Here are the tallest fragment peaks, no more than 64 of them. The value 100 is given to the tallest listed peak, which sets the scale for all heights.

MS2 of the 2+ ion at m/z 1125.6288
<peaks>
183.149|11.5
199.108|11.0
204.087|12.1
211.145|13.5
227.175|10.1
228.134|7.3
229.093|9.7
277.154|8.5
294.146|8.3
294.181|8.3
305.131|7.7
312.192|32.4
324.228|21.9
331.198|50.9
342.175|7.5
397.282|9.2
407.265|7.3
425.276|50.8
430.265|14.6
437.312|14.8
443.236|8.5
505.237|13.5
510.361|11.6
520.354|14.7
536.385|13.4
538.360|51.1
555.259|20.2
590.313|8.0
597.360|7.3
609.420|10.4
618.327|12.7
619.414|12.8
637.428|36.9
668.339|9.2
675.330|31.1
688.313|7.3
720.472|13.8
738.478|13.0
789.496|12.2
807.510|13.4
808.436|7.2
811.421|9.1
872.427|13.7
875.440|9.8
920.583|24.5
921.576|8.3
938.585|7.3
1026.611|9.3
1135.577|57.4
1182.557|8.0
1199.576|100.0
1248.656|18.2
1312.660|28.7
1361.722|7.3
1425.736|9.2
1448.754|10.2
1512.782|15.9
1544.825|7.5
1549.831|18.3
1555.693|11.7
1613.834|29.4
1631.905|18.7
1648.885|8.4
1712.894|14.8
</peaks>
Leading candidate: TPILLVTSLIPTEGFINFM(+15.99)K
Match confidence: secure
Competing matches: none in contention
Precursor error: +2.2 ppm | Share of listed intensity explained: 70% | Cleavages seen: 13 of 19 | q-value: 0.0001 | Precursor neutral mass: 2249.243 Da
Peak assignments:
183.149 int(PI-28)
199.108 b(2)
211.145 int(PI)
227.175 int(IL)
228.134 int(IN)
294.146 y(2)
294.181 b(3)-18
312.192 b(3)
324.228 int(PIL)
397.282 a(4)
407.265 b(4)-18
425.276 b(4)
437.312 int(PILL)
510.361 a(5)
520.354 b(5)-18
536.385 int(PILLV)
538.360 b(5)
555.259 y(4)
619.414 b(6)-18
637.428 b(6)
668.339 y(5)
720.472 b(7)-18
738.478 b(7)
808.436 y(7)-64
872.427 y(7)
920.583 b(9)-18
938.585 b(9)
1135.577 y(10)-64
1182.557 y(10)-17
1199.576 y(10)
1248.656 y(11)-64
1312.660 y(11)
1425.736 y(12)
1512.782 y(13)
1549.831 y(14)-64
1613.834 y(14)
1648.885 y(15)-64
1712.894 y(15)

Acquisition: Biological source: Psylliodes chrysocephalus. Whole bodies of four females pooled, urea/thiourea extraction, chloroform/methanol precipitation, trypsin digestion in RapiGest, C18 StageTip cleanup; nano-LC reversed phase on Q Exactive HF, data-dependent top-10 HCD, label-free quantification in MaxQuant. The sample: material: whole body, adult females (pool of 4). Protease: trypsin. Spectra were acquired by HCD fragmentation.